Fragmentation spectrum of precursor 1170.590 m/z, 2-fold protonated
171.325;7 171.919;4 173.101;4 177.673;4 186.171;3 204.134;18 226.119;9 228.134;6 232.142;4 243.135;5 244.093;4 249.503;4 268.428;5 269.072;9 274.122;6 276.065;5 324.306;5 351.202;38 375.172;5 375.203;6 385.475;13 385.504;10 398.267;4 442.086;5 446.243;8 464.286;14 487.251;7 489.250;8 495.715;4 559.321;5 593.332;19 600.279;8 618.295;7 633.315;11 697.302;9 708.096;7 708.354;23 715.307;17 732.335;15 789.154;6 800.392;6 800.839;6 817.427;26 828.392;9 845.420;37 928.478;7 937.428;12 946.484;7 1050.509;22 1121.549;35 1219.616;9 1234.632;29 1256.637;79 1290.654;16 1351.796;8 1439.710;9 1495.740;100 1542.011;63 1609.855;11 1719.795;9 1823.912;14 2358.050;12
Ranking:
- KDC[+57.0215]ITNIGGFLALNDDELFGK (0.90)
Molecular formula: C103H162N26O34S; Calculated monoisotopic mass: 2339.1467 Da; Bond coverage: 13 of 20; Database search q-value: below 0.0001; Precursor neutral mass: 2339.165 Da; Order not fixed by the main ion series: K1-I4, G8-F10, N14-D15, G20-K21
Fragment ions: 204.134 = y2 | 226.119 = b2-18 | 228.134 = internal NI | 243.135 = internal EL | 274.122 = internal C[+57.0215]I | 276.065 = internal DC[+57.0215] | 351.202 = y3 | 375.172 = internal C[+57.0215]IT | 375.203 = internal IGGF | 464.286 = y4 | 593.332 = y5 | 600.279 = b5-18 | 618.295 = b5 | 708.354 = y6 | 715.307 = b6-17 | 732.335 = b6 | 817.427 = a7 | 828.392 = b7-17 | 845.420 = b7 | 937.428 = y8 | 1050.509 = y9 | 1121.549 = y10 | 1219.616 = b11 | 1234.632 = y11 | 1290.654 = b12 | 1495.740 = y14 | 1823.912 = y17

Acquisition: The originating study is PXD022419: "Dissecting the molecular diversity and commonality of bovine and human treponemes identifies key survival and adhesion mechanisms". Conditions of this sample: organism: Treponema phagedenis; material: cell pellet. Enzyme used for proteolysis: trypsin. Acquisition instrument: Q Exactive.